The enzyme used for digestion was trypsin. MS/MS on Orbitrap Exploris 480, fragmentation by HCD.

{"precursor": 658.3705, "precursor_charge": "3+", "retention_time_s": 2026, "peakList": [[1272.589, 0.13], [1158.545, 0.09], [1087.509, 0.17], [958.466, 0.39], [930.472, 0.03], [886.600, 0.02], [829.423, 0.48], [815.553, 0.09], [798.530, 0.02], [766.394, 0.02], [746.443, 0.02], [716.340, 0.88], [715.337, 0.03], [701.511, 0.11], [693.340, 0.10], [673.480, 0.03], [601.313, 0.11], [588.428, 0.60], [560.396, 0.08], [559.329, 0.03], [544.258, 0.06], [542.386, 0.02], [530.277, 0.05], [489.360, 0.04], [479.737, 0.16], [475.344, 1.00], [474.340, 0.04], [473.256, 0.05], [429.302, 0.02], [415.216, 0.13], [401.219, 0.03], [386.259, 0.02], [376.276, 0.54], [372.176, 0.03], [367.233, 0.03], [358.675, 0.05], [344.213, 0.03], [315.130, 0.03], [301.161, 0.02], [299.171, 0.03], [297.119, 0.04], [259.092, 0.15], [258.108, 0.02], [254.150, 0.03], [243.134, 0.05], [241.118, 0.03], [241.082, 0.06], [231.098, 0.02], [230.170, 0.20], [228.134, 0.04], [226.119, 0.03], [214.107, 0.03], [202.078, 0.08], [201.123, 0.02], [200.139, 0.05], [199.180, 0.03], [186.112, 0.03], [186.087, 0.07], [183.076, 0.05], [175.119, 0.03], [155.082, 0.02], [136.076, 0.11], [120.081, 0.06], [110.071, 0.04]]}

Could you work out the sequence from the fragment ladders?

The neutral mass calculated from the precursor m/z 658.3705 and charge 3+ is 1972.090 Da.

y series | from C-terminus | start H2O + H+ (19.018):
y1 376.276: +357.258 = K(+229.16)
y2 475.344: +99.068 = V
y3 588.428: +113.084 = L/I
y4 701.511: +113.083 = L/I
y5 815.553: +114.042 = N
MH+ minus the last y ion: 1157.54 = an open gap

From a start of one proton (1.007), the b ions read from the N-terminal end:
b1 344.213: +343.206 = N with the terminal +229.16
b2 473.256: +129.043 = E
b3 530.277: +57.021 = G
b4 601.313: +71.036 = A
b5 716.340: +115.027 = D
b6 829.423: +113.083 = L/I
b7 958.466: +129.043 = E
b8 1087.509: +129.043 = E
b9 1158.545: +71.036 = A
b10 1272.589: +114.044 = N

Spectrum assigned to [+229.1629]-NEGADIEEANLIVK[+229.1629] (calc. 1972.088 Da). The steps do not tell L from I, so the letters chosen there are not shown by the ladders.

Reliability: 0.99
Interpreted peaks: internal AN (186.087); internal NL-CO (200.139); internal NL (228.134); intact tag (230.170); internal EE-CO (231.098); internal EE-H2O (241.082); internal IE (243.134); internal EGA (258.108); internal EE (259.092); internal EAN-H2O (297.119); internal ANL (299.171); internal EAN (315.130); b1+ (344.213); internal IEE (372.176); y1+ (376.276); b2+ (473.256); y2+ (475.344); b3+ (530.277); y3+ (588.428); b4+ (601.313); y4+ (701.511); b5+ (716.340); y5-NH3+ (798.530); y5+ (815.553); b6+ (829.423); a7+ (930.472); b7+ (958.466); b8+ (1087.509); b9+ (1158.545); b10+ (1272.589)